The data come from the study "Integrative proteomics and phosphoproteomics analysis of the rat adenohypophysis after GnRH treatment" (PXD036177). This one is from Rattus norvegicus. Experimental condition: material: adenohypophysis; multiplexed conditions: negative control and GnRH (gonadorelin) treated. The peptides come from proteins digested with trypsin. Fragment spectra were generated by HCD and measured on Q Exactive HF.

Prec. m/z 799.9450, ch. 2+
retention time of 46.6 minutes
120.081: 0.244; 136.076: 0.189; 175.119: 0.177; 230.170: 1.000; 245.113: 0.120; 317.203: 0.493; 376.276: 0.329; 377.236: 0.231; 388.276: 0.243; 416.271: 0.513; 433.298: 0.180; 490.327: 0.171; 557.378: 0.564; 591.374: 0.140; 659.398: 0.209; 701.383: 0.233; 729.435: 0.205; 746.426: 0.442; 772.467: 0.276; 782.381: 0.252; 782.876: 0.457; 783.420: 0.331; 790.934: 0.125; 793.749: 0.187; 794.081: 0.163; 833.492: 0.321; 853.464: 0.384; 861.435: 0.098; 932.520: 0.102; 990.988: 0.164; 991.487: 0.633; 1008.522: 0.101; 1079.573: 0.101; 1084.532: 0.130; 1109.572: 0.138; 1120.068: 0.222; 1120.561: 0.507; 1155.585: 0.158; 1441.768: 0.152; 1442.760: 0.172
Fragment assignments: 120.08: Imm-F, 230.17: intact tag, 376.28: y1, 377.24: b1, 416.27: y2-NH3, 433.30: y2, 490.33: b2, 591.37: b3, 659.40: y4, 746.43: y5, 790.93: prec-H2O^2, 853.46: b5, 861.44: y6, 991.49: y7-NH3, 1008.52: y7, 1109.57: y8
Sequence: (tmt)-FLTFDSPEGK(tmt)
Estimated confidence: 0.99
Next best: n/a
Modifications: a TMT 6/10/11-plex tag on the N-terminus and a TMT 6/10/11-plex tag on K10
Precursor error: -0.2 ppm
Explained intensity: 45%
Bonds covered: 8 of 9
From protein: Threonine--tRNA ligase, mitochondrial (Tars2, Q68FW7)
Protein positions: 124-133
Organism: Rattus norvegicus
Observed mass: 1597.875 Da